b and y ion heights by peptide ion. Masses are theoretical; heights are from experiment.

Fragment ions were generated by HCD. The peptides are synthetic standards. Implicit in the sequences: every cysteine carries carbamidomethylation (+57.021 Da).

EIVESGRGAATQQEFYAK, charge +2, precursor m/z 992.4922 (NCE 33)
147.113 52 y1
218.150 100 y2
243.134 68 b2
342.202 24 b3
381.213 88 y3
471.245 12 b4
528.282 64 y4
536.275 4 b11^2
600.304 4 b12^2
657.324 24 y5
664.334 20 b13^2
728.855 56 b14^2
757.373 20 y14^2
771.400 16 b7
785.383 20 y6
802.389 8 b15^2
821.895 4 y15^2
828.421 4 b8
871.429 24 y16^2
899.458 36 b9
913.441 12 y7
927.971 8 y17^2
970.495 56 b10
1014.489 8 y8
1071.543 32 b11
1085.526 16 y9
1199.601 48 b12
1213.585 8 y11
1327.660 20 b13
1456.703 52 b14
1603.771 20 b15

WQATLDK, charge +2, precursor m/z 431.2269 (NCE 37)
147.113 59 y1
262.140 100 y2
315.145 7 b2
375.224 36 y3
476.271 25 y4
547.309 30 y5
675.367 9 y6

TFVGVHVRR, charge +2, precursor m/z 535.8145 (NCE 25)
175.119 100 y1
249.123 44 b2
284.177 11 y4^2
333.712 5 y5^2
348.192 9 b3
362.222 21 y6^2
405.213 10 b4
411.756 35 y7^2
430.288 6 y3
485.291 12 y8^2
504.282 15 b5
567.347 14 y4
641.341 5 b6
723.437 13 y6
740.409 14 b7
822.506 7 y7
896.510 64 b8

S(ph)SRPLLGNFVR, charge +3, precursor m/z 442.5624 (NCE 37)
175.119 45 y1
274.187 23 y2
411.139 2 b3
421.256 27 y3
508.192 3 b4
535.299 29 y4
592.320 100 y5
621.276 5 b5
705.404 18 y6
915.541 5 y8

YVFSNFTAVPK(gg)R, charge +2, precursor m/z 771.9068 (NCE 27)
175.119 7 y1
263.139 32 b2
410.207 9 b3
497.239 3 b4
514.310 100 y3
523.791 2 y8^2
567.307 2 y9^2
611.282 5 b5
613.378 27 y4
640.841 15 y10^2
684.415 35 y5
690.375 2 y11^2
758.351 7 b6
785.463 68 y6
859.398 2 b7
930.436 5 b8
932.531 34 y7
1029.504 8 b9
1046.574 24 y8
1133.606 35 y9
1280.675 25 y10

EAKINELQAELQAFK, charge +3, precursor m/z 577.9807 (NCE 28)
147.113 11 y1
183.113 2 y3^2
201.087 9 b2
294.181 10 y2
303.684 1 y5^2
365.218 16 y3
368.205 4 y6^2
399.721 3 b7^2
403.724 3 y7^2
463.751 1 b8^2
467.753 4 y8^2
493.277 16 y4
524.295 2 y9^2
556.309 5 b5
606.361 35 y5
684.362 2 b12^2
685.352 10 b6
702.380 2 y12^2
735.404 48 y6
766.428 13 y13^2
798.436 10 b7
801.946 2 y14^2
806.441 100 y7
926.494 5 b8
934.499 22 y8
1047.583 5 y9
1176.626 2 y10